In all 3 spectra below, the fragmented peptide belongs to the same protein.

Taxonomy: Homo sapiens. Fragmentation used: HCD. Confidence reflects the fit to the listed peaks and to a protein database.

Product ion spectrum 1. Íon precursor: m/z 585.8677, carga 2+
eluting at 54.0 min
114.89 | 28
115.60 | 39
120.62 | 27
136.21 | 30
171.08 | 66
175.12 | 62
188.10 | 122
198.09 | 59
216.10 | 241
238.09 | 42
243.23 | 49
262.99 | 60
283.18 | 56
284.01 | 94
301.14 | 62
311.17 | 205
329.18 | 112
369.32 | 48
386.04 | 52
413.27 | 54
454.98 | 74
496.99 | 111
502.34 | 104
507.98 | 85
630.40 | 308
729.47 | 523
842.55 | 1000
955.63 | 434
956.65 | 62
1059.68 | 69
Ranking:
1) NTILVQTLLR	very strong, 99%
Assigned peaks: 175.12 [y1]; 502.34 [y4]; 630.40 [y5]; 729.47 [y6]; 842.55 [y7]; 955.63 [y8]; 216.10 [b2]; 329.18 [b3]; 413.27 [y7-NH3^2]; 198.09 [b2-H2O]; 311.17 [b3-H2O]; 188.10 [a2]

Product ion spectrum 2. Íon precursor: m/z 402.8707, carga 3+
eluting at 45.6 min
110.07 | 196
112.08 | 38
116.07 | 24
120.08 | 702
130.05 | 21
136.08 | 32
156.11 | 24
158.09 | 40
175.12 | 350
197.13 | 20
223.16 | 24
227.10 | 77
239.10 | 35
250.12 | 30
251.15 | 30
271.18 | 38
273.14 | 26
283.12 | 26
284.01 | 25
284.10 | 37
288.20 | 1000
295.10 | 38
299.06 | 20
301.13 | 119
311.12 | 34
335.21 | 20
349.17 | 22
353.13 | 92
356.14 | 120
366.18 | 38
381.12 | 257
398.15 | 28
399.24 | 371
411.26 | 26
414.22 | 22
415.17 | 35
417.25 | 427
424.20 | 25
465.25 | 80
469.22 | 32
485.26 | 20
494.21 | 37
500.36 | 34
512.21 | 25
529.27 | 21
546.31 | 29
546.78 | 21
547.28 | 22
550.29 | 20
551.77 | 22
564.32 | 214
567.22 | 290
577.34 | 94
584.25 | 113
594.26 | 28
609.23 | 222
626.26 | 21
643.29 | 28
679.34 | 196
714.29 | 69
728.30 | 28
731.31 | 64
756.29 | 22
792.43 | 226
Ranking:
1) NYHIDFEIR	very strong, 99%
Assigned peaks: 175.12 [y1]; 288.20 [y2]; 417.25 [y3]; 564.32 [y4]; 679.34 [y5]; 792.43 [y6]; 465.25 [y7^2]; 546.78 [y8^2]; 415.17 [b3]; 643.29 [b5]; 158.09 [y1-NH3]; 271.18 [y2-NH3]; 399.24 [y3-H2O]; 546.31 [y4-H2O]; 398.15 [b3-NH3]; 626.26 [b5-NH3]; 250.12 [a2]; 223.16 [internal HI-CO]; 251.15 [internal HI]; 273.14 [internal YH-CO]; 301.13 [internal YH]; 414.22 [internal YHI]; 110.07 [imm. H]; 120.08 [imm. F]; 136.08 [imm. Y]; 547.28 [y8^2+i]

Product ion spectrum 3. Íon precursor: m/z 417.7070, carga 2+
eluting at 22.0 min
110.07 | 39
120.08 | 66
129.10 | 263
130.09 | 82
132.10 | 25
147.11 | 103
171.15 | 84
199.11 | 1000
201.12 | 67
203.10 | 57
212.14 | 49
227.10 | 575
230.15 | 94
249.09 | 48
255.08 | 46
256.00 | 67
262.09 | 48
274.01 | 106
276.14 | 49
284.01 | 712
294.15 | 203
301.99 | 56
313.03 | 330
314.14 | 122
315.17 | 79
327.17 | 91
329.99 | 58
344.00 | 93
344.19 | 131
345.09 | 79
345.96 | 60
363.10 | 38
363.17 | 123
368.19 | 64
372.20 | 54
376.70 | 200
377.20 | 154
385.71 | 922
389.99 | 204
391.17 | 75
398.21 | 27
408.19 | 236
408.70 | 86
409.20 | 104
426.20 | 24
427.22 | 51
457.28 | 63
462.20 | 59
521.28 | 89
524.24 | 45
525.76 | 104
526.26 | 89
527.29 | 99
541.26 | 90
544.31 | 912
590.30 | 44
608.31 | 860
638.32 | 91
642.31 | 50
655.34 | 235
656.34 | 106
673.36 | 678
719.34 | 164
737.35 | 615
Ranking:
1) PESLNM[Oxidation]K	very strong, 99%
Assigned peaks: 147.11 [y1]; 294.15 [y2]; 408.19 [y3]; 521.28 [y4]; 608.31 [y5]; 737.35 [y6]; 227.10 [b2]; 314.14 [b3]; 427.22 [b4]; 541.26 [b5]; 129.10 [y1-H2O]; 130.09 [y1-NH3]; 230.15 [y2-CH4SO]; 276.14 [y2-H2O]; 344.19 [y3-CH4SO]; 391.17 [y3-NH3]; 457.28 [y4-CH4SO]; 544.31 [y5-CH4SO]; 590.30 [y5-H2O]; 673.36 [y6-CH4SO]; 719.34 [y6-H2O]; 524.24 [b5-NH3]; 199.11 [a2]; 385.71 [parent-CH4SO^2]; 408.70 [parent-H2O^2]; 315.17 [internal SLN]; 462.20 [internal SLNM[Oxidation]]

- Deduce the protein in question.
  FAST kinase domain-containing protein 2, mitochondrial (FASTKD2, Q9NYY8).

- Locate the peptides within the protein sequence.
  NTILVQTLLR (247-256), PESLNMK (448-454), NYHIDFEIR (601-609).

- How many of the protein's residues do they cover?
  Coverage: 26 of 710 residues, 4%.